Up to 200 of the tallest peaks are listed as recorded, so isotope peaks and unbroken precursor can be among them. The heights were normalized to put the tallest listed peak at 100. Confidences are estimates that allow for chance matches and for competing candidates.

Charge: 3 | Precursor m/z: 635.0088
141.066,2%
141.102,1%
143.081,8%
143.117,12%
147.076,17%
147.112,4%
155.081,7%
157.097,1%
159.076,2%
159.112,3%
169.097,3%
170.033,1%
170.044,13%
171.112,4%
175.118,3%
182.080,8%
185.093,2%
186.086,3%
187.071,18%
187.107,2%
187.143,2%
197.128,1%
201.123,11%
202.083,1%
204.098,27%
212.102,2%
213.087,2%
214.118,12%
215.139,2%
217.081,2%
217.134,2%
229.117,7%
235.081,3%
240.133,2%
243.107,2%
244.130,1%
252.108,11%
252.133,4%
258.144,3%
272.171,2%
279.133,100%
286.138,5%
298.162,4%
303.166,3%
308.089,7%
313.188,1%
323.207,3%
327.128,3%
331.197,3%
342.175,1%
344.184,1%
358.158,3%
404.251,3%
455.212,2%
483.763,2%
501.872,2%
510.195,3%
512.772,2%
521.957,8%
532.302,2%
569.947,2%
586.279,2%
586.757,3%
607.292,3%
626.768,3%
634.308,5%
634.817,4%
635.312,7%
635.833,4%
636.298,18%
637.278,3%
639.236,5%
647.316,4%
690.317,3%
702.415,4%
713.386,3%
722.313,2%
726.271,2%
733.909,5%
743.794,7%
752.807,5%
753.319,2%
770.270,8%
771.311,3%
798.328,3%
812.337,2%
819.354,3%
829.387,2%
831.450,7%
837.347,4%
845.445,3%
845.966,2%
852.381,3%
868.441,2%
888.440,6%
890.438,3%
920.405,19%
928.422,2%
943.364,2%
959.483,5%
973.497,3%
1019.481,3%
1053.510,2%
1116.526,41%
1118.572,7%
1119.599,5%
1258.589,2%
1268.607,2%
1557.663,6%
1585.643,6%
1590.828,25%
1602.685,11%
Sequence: AAAVGTAN(deam)KSTVEGIQASVK
Reliability: 55%
Neutral mass: 1902.005 Da
Peak labels: y16 (1590.828), b3 (214.118), b2 (143.081), y8 (831.450), y1 (147.112), y7 (702.415), b11 (973.497), y4 (404.251), y5-NH3++ (258.144), y17++ (845.445), y5 (532.302), b4 (313.188)

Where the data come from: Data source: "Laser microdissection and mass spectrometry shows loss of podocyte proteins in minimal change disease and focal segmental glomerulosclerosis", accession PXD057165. The sample comes from Homo sapiens. Conditions of this sample: material: kidney glomeruli (laser-microdissected, FFPE biopsy); clinical group: control (time zero kidney transplant). Digestion protease: trypsin. Note that the instrument was Q Exactive.